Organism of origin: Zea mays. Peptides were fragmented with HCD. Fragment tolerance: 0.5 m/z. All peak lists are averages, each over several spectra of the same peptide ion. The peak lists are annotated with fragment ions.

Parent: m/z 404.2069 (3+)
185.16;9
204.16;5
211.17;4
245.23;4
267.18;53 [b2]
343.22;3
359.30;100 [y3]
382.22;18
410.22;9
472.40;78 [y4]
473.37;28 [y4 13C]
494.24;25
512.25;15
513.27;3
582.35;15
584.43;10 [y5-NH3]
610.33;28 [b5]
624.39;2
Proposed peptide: EHEDVELLAR (confidence 0.90)
Modifications: none; Chemical formula: C51H83N15O19; Explained intensity: 73%; Bond coverage: 4 of 9